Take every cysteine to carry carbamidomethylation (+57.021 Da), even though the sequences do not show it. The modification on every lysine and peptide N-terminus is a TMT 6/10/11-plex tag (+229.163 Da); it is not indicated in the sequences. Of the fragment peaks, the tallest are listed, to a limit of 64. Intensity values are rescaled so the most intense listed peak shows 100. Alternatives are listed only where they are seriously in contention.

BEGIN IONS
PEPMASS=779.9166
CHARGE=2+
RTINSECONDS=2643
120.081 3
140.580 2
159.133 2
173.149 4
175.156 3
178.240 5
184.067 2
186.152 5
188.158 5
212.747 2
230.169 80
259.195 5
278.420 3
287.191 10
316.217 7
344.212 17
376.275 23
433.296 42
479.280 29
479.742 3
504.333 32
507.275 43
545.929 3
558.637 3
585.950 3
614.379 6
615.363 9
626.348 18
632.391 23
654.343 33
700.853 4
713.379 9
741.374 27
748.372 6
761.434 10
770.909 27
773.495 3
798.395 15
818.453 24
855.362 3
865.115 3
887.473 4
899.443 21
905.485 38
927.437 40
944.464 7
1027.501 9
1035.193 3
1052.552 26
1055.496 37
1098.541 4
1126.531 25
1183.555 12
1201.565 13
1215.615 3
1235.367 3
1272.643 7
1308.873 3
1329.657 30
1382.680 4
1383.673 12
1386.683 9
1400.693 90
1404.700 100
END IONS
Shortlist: {"GGYFSGEQAGK": "99%"}
Calculated mass: 1557.8193 Da; Mass error: -0.4 ppm; Matched intensity: 68%; Bond coverage: 10 of 10; Observed mass: 1557.819 Da; Order taken from the database: none
Annotated peaks:
  230.169 cleaved tag
  507.275 b3+
  433.296 y2+
  927.437 b7+
  905.485 y7+
  1055.496 b8+
  654.343 b4+
  504.333 y3+
  479.280 a3+
  770.909 precursor-H2O++
  741.374 b5+
  1052.552 y8+
  1126.531 b9+
  818.453 y6+
  632.391 y4+
  376.275 y1+
  899.443 a7+
  626.348 a4+
  344.212 b2+
  798.395 b6+
  1183.555 b10+
  761.434 y5+
  287.191 b1+
  615.363 y4-NH3+
  713.379 a5+
  1027.501 a8+
  1272.643 y10+
  316.217 a2+
  614.379 y4-H2O+
  259.195 a1+
  887.473 y7-H2O+
  1098.541 a9+
  1215.615 y9+
  120.081 imm. F

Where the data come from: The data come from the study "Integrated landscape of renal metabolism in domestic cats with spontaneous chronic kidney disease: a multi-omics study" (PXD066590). This sample is of Felis catus origin. Sample details: material: kidney cortex. Digestion protease: trypsin. Tandem mass spectra were obtained on Orbitrap Fusion Lumos.